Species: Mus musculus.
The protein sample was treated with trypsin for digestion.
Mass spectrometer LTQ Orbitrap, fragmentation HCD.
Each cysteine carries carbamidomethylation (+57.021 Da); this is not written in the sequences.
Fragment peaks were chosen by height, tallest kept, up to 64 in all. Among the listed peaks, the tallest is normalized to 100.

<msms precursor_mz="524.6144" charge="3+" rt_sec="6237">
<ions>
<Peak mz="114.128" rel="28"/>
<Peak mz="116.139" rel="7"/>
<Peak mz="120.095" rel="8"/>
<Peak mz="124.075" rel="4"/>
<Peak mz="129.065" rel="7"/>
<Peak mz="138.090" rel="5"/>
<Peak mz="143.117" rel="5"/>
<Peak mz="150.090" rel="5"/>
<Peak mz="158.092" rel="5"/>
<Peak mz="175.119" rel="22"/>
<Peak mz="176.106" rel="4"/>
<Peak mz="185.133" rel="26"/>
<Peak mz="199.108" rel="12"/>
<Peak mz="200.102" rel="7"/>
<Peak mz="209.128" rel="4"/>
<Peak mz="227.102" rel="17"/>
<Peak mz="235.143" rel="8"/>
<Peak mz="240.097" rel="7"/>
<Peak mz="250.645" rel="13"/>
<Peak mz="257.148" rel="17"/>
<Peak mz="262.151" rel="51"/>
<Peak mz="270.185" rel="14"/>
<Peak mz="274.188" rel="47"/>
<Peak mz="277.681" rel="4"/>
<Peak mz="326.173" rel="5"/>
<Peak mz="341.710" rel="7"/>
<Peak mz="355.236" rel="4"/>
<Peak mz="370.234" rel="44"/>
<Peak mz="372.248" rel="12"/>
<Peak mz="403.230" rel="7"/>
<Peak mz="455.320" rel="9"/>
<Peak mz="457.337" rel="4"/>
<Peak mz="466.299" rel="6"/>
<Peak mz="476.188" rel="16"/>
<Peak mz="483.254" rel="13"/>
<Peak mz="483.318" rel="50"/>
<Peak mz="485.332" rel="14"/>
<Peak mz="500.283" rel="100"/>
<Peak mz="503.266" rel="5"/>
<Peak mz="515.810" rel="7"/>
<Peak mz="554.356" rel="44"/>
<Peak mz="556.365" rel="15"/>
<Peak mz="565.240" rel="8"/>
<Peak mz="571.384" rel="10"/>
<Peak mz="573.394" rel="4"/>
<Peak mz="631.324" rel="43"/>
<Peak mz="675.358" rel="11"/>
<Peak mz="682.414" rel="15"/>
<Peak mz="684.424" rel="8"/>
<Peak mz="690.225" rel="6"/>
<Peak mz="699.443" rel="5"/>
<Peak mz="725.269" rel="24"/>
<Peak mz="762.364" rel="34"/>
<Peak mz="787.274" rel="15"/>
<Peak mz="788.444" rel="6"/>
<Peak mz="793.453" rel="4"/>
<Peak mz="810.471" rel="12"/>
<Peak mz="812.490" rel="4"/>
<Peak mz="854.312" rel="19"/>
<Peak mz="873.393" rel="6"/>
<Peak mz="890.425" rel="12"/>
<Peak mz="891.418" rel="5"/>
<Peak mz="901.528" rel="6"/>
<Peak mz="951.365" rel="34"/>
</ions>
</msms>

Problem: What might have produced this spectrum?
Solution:
* [Dimethyl]-LDLIAQQMMPEVR 0.90

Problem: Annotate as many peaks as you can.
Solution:
175.119  y1
274.188  y2
403.230  y3
500.283  y4
250.645  y4^2
631.324  y5
762.364  y6
890.425  y7
257.148  b2
370.234  b3
483.318  b4
554.356  b5
682.414  b6
810.471  b7
158.092  y1-17
483.254  y4-17
873.393  y7-17
793.453  b7-17
114.128  a1
455.320  a4
199.108  int PE-28
200.102  int AQ
227.102  int PE
326.173  int PEV

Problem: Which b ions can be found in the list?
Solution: b2, b3, b4, b5, b6 and b7.